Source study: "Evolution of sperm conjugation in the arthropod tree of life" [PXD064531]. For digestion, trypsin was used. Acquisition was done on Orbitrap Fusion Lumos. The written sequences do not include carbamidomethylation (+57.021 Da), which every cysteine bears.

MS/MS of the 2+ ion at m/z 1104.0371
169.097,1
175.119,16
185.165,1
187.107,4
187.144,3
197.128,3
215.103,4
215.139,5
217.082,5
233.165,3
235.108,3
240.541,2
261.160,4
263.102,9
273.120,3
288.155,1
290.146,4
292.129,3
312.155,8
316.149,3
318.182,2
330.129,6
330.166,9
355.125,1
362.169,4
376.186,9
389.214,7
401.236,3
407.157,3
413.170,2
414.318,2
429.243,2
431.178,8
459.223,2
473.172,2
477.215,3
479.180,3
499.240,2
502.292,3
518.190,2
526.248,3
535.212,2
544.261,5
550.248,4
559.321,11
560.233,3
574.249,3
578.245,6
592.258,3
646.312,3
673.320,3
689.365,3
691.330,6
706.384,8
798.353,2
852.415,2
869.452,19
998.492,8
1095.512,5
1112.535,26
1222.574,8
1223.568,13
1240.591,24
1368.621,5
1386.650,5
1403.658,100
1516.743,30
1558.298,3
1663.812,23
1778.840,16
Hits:
1. ITDVDFIYQNEYFGIVDR	0.99
Modifications: none; Theoretical neutral mass: 2206.0582 Da; Cleavages seen: 15 of 17; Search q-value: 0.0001; Observed mass: 2206.060 Da
Peak identities:
* 175.119 = y1
* 187.107 = int DV-CO
* 187.144 = a2
* 197.128 = b2-H2O
* 215.103 = int DV
* 215.139 = b2
* 217.082 = int TD
* 233.165 = int FI-CO
* 235.108 = int DF-CO
* 261.160 = int FI
* 263.102 = int DF
* 273.120 = y2-NH3
* 290.146 = y2
* 292.129 = int YQ
* 312.155 = b3-H2O
* 316.149 = int TDV
* 318.182 = int FGI
* 330.129 = int DVD
* 330.166 = b3
* 362.169 = int VDF
* 376.186 = int DFI
* 389.214 = y3
* 407.157 = int NEY
* 431.178 = int TDVD
* 526.248 = b5-H2O
* 535.212 = int YQNE
* 544.261 = b5
* 559.321 = y5
* 673.320 = b6-H2O
* 689.365 = y6-NH3
* 691.330 = b6
* 706.384 = y6
* 869.452 = y7
* 998.492 = y8
* 1112.535 = y9
* 1222.574 = y10-H2O
* 1223.568 = y10-NH3
* 1240.591 = y10
* 1403.658 = y11
* 1516.743 = y12
* 1663.812 = y13
* 1778.840 = y14